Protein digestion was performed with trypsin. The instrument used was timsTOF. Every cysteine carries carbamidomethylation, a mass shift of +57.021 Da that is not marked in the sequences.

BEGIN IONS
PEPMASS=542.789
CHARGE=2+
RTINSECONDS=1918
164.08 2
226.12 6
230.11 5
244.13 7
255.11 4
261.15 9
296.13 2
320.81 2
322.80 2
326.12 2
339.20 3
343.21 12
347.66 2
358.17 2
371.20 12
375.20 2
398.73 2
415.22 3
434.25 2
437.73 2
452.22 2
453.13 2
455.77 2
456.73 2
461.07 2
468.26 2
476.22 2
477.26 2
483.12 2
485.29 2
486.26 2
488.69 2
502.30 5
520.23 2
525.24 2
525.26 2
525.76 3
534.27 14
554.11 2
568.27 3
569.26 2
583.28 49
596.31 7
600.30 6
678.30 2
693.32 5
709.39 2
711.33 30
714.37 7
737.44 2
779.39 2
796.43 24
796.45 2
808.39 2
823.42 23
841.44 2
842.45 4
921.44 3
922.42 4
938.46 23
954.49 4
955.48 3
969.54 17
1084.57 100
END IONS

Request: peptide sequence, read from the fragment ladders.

The precursor ion at m/z 542.789 carries charge 2+, so its neutral mass is 1083.563 Da.

y series, C-terminal residue first, counted from water plus a proton (19.018):
y2 261.15: +242.13 = a gap (could be E + L/I, or K + N, in either order)
y4 502.30: +241.15 = a gap (could be L/I + Q, in either order)
y6 714.37: +212.07 = a gap (could be D + P, in either order)
y8 969.54: +255.17 = a gap (could be R + V, in either order)
From the last y ion to the whole peptide (MH+): 115.03 = D

b fragments, read from the N-terminus, starting with one proton (1.007):
b? 371.20: +370.19 = a stretch of undetermined residues
b? 468.26: +97.06 = P
b? 583.28: +115.02 = D
b? 711.33: +128.05 = Q
b? 938.46: +227.13 = a gap (could be A + R, or L/I + N, or Q + V, in either order)
Beyond the last b ion, up to the whole peptide (MH+, less water): 128.10 = K

The complement of y 261.15 lies 113.10 from b 711.33: L/I
The complement of y 261.15 lies 114.03 from b 938.46: N

The steps fix D<gap 255.17>PDQLNK, where a mass stands for residues that they leave open. Each L may be isoleucine.

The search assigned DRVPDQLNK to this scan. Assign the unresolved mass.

Gap 255.17 -> RV (255.170)
Peptide mass: 1083.567 Da (calculated).

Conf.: almost certain
Peak labels:
| m/z | ion |
|---|---|
| 261.15 | y2 |
| 502.30 | y4 |
| 714.37 | y6 |
| 969.54 | y8 |
| 371.20 | b3 |
| 468.26 | b4 |
| 583.28 | b5 |
| 711.33 | b6 |
| 938.46 | b8 |
| 244.13 | y2-NH3 |
| 600.30 | y5-NH3 |
| 796.43 | y7-NH3 |
| 255.11 | b2-NH3 |
| 226.12 | b4-NH3^2 |
| 693.32 | b6-H2O |
| 347.66 | b6-NH3^2 |
| 921.44 | b8-NH3 |
| 343.21 | a3 |
| 534.27 | prec-NH3^2 |
| 1084.57 | prec |
| 568.27 | internal PDQLN |